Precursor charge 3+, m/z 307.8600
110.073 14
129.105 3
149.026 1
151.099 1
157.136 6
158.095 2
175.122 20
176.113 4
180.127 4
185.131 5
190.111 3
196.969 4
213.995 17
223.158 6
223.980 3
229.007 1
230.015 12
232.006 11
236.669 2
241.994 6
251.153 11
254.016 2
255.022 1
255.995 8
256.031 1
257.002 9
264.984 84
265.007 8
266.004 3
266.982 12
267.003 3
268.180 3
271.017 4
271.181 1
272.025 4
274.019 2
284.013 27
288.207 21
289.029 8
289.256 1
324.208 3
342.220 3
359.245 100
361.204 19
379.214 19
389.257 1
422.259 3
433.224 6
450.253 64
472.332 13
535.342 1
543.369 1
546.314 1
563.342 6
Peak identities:
175.122,y1 +R
288.207,y2 +I
359.245,y3 +A
180.127,y3^2+
472.332,y4 +L
236.669,y4^2+
543.369,y5 +A
251.153,b2 +HI
379.214,b3 +Q
190.111,b3^2+
450.253,b4 +A
563.342,b5 +L
158.095,y1-NH3
271.181,y2-NH3
342.220,y3-NH3
361.204,b3-H2O
433.224,b4-NH3
546.314,b5-NH3
223.158,a2
422.259,a4
535.342,a5
157.136,int(AL-CO)
185.131,int(AL)
110.073,immonium H
Interpretation: HIQALAIR
Chance of being right: 99%
PTMs: none; Molecular formula: C41H72N14O10; Calculated mass: 920.5556 Da; Share of listed intensity explained: 57%; Bonds covered: 6 of 7; Source protein: Insulin-degrading enzyme (IDE, P14735); Location: 885-892; Order taken from the database: H1-I2

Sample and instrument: The sample comes from Homo sapiens. Protein cleavage by trypsin. Note that fragmentation was by HCD.